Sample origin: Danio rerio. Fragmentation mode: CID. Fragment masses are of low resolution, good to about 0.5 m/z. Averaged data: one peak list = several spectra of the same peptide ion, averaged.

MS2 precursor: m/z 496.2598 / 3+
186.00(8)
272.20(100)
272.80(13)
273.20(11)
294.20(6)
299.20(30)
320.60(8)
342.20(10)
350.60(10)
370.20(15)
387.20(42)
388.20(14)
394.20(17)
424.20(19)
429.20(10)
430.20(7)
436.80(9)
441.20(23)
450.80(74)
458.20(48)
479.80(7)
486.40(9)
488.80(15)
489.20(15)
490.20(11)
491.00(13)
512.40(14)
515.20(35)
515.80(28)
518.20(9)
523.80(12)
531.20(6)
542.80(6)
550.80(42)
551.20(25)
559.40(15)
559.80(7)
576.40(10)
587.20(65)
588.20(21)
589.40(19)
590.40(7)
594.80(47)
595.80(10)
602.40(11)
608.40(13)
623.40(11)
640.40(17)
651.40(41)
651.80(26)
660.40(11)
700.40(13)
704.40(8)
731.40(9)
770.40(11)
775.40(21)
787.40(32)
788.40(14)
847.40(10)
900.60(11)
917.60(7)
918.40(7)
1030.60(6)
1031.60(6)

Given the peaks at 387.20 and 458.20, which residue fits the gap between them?
The difference is 71.00, which corresponds to alanine (A), residue mass 71.04.

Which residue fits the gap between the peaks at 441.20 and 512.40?
Observed 71.20, residue mass 71.04, matched to alanine (A).

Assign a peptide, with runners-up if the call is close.
NALAAAQFLEADPR 99%

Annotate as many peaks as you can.
186.00 = b2, 272.20 = y2, 294.20 = y5^2+, 299.20 = b3, 320.60 = b7^2+, 342.20 = a4, 370.20 = b4, 387.20 = y3, 388.20 = y3 isotope, 394.20 = b8^2+, 424.20 = y7^2+ or b5-NH3, 441.20 = b5, 450.80 = b9^2+, 458.20 = y4, 512.40 = b6, 515.20 = b10^2+, 523.80 = y9^2+, 550.80 = b11^2+, 559.40 = y10^2+, 587.20 = y5, 588.20 = y5 isotope, 594.80 = y11^2+, 608.40 = b12^2+, 640.40 = b7, 651.40 = y12^2+, 700.40 = y6, 787.40 = b8, 788.40 = b8 isotope, 847.40 = y7, 900.60 = b9